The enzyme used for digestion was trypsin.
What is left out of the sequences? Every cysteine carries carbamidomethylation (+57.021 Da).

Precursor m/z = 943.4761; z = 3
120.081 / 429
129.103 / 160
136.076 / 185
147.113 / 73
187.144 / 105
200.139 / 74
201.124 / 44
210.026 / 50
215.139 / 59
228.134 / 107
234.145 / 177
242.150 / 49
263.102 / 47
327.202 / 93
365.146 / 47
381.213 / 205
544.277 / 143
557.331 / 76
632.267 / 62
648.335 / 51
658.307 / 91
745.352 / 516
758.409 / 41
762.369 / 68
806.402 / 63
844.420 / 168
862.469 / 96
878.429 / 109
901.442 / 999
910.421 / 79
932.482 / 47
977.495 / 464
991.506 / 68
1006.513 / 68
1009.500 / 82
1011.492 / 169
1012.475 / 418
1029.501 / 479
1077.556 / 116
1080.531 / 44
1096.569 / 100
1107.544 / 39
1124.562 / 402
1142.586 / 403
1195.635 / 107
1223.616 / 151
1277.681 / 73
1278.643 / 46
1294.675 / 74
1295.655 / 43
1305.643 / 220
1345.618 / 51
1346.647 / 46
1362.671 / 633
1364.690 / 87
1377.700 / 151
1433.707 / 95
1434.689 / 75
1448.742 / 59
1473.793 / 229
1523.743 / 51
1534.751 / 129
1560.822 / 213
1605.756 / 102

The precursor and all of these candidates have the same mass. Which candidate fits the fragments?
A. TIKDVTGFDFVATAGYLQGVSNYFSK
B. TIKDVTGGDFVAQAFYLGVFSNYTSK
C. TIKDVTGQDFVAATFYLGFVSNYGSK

A fits best. Matches among the b and y ions: 19 for A, 5 for B and 5 for C.

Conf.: high, 99%
Peak labels: 901.442 -> y8 | 1362.671 -> y12 | 745.352 -> y6 | 1029.501 -> y9 | 977.495 -> b9 | 120.081 -> immonium F | 1012.475 -> y9-NH3 | 1142.586 -> y10 | 1124.562 -> b10 | 1305.643 -> y11 | 381.213 -> y3 | 136.076 -> immonium Y | 234.145 -> y2 | 1011.492 -> y9-H2O | 844.420 -> y7 | 129.103 -> y1-H2O | 1377.700 -> b13-H2O | 544.277 -> y4 | 1534.751 -> y14 | 187.144 -> a2 | 1096.569 -> a10 | 862.469 -> b8 | 1433.707 -> y13 | 557.331 -> b5 | 1294.675 -> b12 | 147.113 -> y1 | 215.139 -> b2 | 1448.742 -> b14-H2O | 242.150 -> int LQ | 365.146 -> int SNY | 263.102 -> int FD | 201.124 -> int VT | 1107.544 -> b10-NH3